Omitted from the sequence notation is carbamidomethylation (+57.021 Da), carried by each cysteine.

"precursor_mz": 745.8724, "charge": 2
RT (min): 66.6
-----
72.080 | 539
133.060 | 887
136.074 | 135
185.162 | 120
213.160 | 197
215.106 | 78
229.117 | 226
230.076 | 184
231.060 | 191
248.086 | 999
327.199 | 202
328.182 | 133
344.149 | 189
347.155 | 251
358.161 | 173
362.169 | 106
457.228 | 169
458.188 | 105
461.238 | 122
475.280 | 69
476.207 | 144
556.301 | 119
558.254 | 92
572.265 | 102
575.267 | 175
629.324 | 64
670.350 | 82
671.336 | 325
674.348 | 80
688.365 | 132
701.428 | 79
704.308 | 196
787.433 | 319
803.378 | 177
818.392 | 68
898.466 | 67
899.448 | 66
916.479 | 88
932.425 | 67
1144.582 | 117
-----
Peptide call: VLNPTYVEVEVDN
Match confidence: 99%
Mods: none | Elemental formula: C66H103N15O24 | Precursor mass error: +0.1 ppm | Share of listed intensity explained: 83% | Cleavages seen: 8 of 12 | Taxon: Haloferax mediterranei | Precursor neutral mass: 1489.730 Da
Peak labels: {"248.086": "y2", "133.060": "y1", "72.080": "immonium V", "671.336": "b6-NH3", "787.433": "b7", "347.155": "y3", "229.117": "VE internal", "327.199": "b3", "213.160": "b2", "704.308": "y6", "231.060": "y2-NH3", "230.076": "y2-H2O", "803.378": "y7", "575.267": "y5", "358.161": "EVE internal", "457.228": "VEVE internal", "136.074": "immonium Y", "688.365": "b6", "461.238": "PTYV internal", "185.162": "a2", "1144.582": "b10", "362.169": "PTY internal", "458.188": "y4-H2O", "916.479": "b8", "670.350": "b6-H2O", "898.466": "b8-H2O", "899.448": "b8-NH3"}

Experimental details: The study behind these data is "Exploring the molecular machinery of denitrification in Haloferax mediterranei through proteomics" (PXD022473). Species sampled: Haloferax mediterranei ATCC 33500. Proteolysis: trypsin. Fragmentation | CID.